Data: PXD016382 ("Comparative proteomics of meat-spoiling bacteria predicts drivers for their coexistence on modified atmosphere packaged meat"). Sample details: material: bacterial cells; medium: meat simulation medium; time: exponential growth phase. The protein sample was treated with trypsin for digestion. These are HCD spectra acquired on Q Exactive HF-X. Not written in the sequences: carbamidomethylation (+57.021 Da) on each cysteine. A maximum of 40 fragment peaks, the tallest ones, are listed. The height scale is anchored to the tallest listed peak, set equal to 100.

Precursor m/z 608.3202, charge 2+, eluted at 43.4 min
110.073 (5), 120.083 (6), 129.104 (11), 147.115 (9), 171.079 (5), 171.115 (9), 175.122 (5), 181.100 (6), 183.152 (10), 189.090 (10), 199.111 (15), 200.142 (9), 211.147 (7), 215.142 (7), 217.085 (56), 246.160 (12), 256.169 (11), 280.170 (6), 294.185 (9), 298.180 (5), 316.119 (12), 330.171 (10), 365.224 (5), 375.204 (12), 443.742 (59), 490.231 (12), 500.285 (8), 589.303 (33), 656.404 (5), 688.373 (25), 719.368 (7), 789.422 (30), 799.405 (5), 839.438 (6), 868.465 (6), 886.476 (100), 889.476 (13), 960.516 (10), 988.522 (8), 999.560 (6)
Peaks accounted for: 175.122 y(1) +R, 246.160 y(2) +A, 375.204 y(3) +E, 490.231 y(4) +D, 589.303 y(5) +V, 688.373 y(6) +V, 789.422 y(7) +T, 886.476 y(8) +P, 443.742 y(8)²⁺, 999.560 y(9) +L, 500.285 y(9)²⁺, 217.085 b(2) +TD, 330.171 b(3) +L, 868.465 y(8)-H2O, 189.090 a(2), 171.115 int. PT-CO, 181.100 int. PT-H2O, 183.152 int. LP-CO, 199.111 int. PT, 211.147 int. LP, 280.170 int. PTV-H2O, 298.180 int. PTV, 316.119 int. DEA
First choice: TDLPTVVDEAR [strong, 90%]
PTMs: none
Molecular formula: C51H86N14O20
Backbone bonds with an ion: 9 of 10
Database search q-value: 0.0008
Precursor neutral mass: 1214.626 Da
Order not shown by the fragments: T1-D2